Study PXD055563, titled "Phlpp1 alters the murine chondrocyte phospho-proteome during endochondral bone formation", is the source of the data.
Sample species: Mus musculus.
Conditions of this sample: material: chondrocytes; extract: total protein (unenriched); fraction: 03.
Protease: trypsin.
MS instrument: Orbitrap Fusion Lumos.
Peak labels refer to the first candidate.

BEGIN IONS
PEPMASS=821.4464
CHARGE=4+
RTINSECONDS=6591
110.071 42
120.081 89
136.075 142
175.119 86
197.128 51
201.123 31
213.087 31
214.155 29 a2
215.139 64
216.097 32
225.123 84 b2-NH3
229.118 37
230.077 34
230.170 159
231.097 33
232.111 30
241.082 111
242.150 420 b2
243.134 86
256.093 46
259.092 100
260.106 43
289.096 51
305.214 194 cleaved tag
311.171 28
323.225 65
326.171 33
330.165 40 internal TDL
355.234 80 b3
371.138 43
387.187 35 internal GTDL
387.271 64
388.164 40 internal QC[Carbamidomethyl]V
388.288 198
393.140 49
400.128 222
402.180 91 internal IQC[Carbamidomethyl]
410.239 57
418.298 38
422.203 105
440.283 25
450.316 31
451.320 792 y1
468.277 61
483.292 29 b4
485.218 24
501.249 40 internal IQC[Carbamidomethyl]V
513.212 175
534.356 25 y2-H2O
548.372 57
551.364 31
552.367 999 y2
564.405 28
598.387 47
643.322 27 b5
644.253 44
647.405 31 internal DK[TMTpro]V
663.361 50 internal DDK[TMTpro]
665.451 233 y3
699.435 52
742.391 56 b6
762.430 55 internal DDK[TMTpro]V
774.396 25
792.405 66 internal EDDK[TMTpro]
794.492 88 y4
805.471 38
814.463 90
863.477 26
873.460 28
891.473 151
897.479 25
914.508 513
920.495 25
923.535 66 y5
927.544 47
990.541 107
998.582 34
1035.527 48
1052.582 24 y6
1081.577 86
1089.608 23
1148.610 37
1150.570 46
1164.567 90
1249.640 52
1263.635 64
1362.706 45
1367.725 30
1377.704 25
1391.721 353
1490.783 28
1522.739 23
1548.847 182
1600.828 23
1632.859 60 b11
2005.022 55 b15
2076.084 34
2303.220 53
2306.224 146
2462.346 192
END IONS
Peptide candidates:
1. LQIQC[Carbamidomethyl]VVEDDK[TMTpro]VGTDLLEEEITK[TMTpro] (0.99)
Modifications: carbamidomethylation on C5, a TMTpro tag on K11 and a TMTpro tag on K23 | Elemental formula: C130[13C]14H242N30[15N]4O49S | Theoretical neutral mass: 3281.7562 Da | Matched intensity: 40% | Bonds covered: 13 of 22 | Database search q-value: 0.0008 | Source protein: Elongation factor 1-delta (Eef1d, P57776) | Position in protein: 243-265 | Measured neutral mass: 3281.756 Da